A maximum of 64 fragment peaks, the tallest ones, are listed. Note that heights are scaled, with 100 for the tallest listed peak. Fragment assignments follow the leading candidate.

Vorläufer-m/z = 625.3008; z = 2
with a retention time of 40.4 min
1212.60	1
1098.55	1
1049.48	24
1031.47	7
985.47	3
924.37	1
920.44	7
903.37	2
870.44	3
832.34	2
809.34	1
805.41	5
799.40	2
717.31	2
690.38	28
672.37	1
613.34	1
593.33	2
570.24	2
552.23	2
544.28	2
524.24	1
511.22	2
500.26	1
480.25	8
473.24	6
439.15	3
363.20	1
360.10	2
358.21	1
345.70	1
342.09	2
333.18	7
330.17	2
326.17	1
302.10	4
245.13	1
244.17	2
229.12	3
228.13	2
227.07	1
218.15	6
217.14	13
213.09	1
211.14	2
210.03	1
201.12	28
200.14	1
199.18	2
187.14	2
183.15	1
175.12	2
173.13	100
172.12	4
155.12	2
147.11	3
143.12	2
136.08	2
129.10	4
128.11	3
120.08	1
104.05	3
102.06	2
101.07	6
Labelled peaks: 147.11 is y1 +K, 218.15 is y2 +A, 333.18 is y3 +D, 480.25 is y4 +F, 593.33 is y5 +L, 690.38 is y6 +P, 345.70 is y6^2, 805.41 is y7 +D, 920.44 is y8 +D, 1049.48 is y9 +E, 201.12 is b2 +TV, 330.17 is b3 +E, 129.10 is y1-H2O, 200.14 is y2-H2O, 672.37 is y6-H2O, 1031.47 is y9-H2O, 173.13 is a2, 183.15 is internal PL-CO, 211.14 is internal PL, 213.09 is internal DP, 229.12 is internal VE, 326.17 is internal DPL, 342.09 is internal EDD-H2O, 358.21 is internal PLF, 360.10 is internal EDD, 473.24 is internal DPLF, 544.28 is internal PLFDA, 102.06 is immonium E, 120.08 is immonium F
Candidate peptides:
- TVEDDPLFDAK | 99%
Mods: none; Monoisotopic mass: 1248.5874 Da; Share of listed intensity explained: 76%; Bond coverage: 9 of 10; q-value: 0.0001; Organism: Synechocystis sp.; Order taken from the database: T1-V2

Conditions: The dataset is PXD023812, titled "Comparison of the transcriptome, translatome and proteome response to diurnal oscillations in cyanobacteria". This sample is of Synechocystis sp. PCC 6803 substr. GT-I origin. Sample details: strain: PCC 6803 substrain GT-I; material: cells; medium: BG-11; setting: turbidostat photobioreactor, artificial day-night light regime, 7% CO2. Proteolysis: trypsin. The spectra come from Q Exactive HF, and fragmentation was by HCD.